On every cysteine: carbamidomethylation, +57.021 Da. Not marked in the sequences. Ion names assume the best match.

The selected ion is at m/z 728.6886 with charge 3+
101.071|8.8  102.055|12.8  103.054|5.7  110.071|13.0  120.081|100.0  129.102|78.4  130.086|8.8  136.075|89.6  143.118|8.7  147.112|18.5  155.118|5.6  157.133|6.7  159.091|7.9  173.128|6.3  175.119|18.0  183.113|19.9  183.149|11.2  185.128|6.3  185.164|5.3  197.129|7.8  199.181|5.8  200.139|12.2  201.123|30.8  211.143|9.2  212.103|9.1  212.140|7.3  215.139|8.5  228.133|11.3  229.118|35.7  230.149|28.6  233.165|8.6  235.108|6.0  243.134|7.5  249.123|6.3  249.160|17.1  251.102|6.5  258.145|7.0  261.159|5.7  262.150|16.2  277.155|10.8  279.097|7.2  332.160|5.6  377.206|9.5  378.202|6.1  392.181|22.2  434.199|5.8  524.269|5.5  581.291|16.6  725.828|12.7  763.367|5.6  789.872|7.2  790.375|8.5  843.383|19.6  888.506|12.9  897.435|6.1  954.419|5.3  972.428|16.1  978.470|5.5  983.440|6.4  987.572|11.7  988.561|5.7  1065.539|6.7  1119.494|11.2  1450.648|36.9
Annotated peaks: y1 +K at 147.112 | y3 +TE at 377.206 | y4 +F at 524.269 | y5 +G at 581.291 | y7 +DF at 843.383 | y8 +E at 972.428 | y9 +F at 1119.494 | y12 +PSF at 1450.648 | y12^2 at 725.828 | y13^2 +K at 789.872 | y16^2 +YLT at 978.470 | b2 +LD at 229.118 | b3 +Y at 392.181 | y1-H2O at 129.102 | y1-NH3 at 130.086 | y2-H2O at 258.145 | y8-H2O at 954.419 | a2 at 201.123 | int LT-H2O at 197.129 | int TK-H2O at 212.140 | int LT at 215.139 | int TK at 230.149 | int SF at 235.108 | int FT at 249.123 | int YL-CO at 249.160 | int DY-CO at 251.102 | int YL at 277.155 | int DY at 279.097 | int PSF at 332.160 | int YLT at 378.202 | immonium E at 102.055 | immonium F at 120.081 | immonium Y at 136.075 | y13^2 iso1 at 790.375
Rank 1: LDYLTKPSFFEDFGFTEK - 99%
Modifications: none
Molecular formula: C105H146N20O31
Intensity explained: 71%
Neutral mass: 2183.044 Da
Order not shown by the fragments: L1-D2, L4-T5, P7-F9, D12-F13, T16-E17

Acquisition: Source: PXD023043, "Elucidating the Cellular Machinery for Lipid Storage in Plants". Material from Nicotiana benthamiana was analysed. The sample: material: leaf GFP affinity capture eluate; extract: GFP-Trap pull-down, in-gel trypsin digest. The digesting enzyme was trypsin. Mass spectrometer used: Q Exactive.